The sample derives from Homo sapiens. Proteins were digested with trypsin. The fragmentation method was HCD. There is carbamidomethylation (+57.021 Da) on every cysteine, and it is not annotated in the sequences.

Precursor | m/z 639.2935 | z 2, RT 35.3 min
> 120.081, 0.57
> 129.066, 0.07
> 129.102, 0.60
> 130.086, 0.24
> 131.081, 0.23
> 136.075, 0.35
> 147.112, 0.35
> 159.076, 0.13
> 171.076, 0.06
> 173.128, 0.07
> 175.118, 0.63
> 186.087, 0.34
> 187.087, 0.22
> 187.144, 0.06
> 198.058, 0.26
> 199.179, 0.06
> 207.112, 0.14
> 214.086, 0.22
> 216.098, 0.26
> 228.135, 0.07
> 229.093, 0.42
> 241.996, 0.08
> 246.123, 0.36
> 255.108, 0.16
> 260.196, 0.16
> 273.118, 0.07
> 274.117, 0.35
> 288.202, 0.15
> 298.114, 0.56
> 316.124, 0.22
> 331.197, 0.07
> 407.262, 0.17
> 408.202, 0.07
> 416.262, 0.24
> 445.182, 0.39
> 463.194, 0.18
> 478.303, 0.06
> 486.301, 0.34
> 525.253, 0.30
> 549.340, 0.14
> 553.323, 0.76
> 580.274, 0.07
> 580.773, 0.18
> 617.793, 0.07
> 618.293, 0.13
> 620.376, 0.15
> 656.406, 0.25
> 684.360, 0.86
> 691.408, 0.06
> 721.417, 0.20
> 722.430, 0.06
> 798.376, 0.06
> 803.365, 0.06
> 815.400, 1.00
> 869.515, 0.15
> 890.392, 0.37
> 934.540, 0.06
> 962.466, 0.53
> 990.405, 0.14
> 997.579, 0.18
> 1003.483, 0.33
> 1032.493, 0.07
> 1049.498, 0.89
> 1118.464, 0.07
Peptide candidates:
1. [+43.0058]-GQSFMMHQIR - very strong, 99%
Mods: carbamylation on the N-terminus
Molecular formula: C53H84N18O15S2
Matched intensity: 52%
Interpreted peaks:
175.118,y1+
288.202,y2+
416.262,y3+
553.323,y4+
684.360,y5+
815.400,y6+
408.202,y6++
962.466,y7+
1049.498,y8+
525.253,y8++
229.093,b2+
316.124,b3+
463.194,b4+
798.376,y6-NH3+
580.274,y9-H2O++
580.773,y9-NH3++
298.114,b3-H2O+
445.182,b4-H2O+
216.098,internal-QS
120.081,imm(F)